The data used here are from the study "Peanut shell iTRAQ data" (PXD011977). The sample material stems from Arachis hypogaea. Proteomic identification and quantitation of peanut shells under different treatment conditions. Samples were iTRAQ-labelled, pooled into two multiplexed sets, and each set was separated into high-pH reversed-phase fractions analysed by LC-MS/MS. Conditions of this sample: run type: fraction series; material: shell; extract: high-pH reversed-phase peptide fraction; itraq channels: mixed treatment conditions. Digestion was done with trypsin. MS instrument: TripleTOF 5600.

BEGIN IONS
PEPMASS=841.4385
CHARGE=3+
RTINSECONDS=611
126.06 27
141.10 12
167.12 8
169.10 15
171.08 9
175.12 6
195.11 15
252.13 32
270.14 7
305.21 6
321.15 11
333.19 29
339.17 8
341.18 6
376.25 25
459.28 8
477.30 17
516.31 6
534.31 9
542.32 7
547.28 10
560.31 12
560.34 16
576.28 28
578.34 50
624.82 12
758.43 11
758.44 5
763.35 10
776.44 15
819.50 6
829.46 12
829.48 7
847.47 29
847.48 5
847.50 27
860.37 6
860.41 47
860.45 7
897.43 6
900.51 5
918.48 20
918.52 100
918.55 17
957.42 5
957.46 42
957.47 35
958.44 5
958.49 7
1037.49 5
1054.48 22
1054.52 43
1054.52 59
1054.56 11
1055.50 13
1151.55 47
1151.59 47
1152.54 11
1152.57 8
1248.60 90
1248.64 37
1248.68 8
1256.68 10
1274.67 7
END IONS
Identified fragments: 175.12 is y1+ +R, 333.19 is y3+ +AS, 547.28 is y5+ +VD, 763.35 is y7+ +SE, 860.41 is y8+ +P, 957.47 is y9+ +P, 1054.52 is y10+ +P, 1151.55 is y11+ +P, 576.28 is y11++, 1248.64 is y12+ +P, 624.82 is y12++, 376.25 is b1+ +[iTRAQ8plex]-A, 477.30 is b2+ +T, 578.34 is b3+ +T, 776.44 is b5+ +PT, 847.48 is b6+ +A, 918.52 is b7+ +A, 1274.67 is b11+, 1037.49 is y10-NH3+, 459.28 is b2-H2O+, 560.34 is b3-H2O+, 758.43 is b5-H2O+, 829.48 is b6-H2O+, 900.51 is b7-H2O+, 1256.68 is b11-H2O+, 141.10 is internal AP-CO, 167.12 is internal PP-CO, 169.10 is internal AP, 195.11 is internal PP, 252.13 is internal PTA-H2O, 270.14 is internal PTA, 341.18 is internal PTAA
Interpretation: [iTRAQ8plex]-ATTPTAAPATSPPPPPSEVDASR, probability 99%
Modified residues: an iTRAQ 8-plex tag on the N-terminus
Formula: C102[13C]7H176N29[15N]O38
Error: -1.2 ppm
Intensity explained: 55%
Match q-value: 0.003
Neutral mass: 2521.294 Da
Termini: one end was not made by the enzyme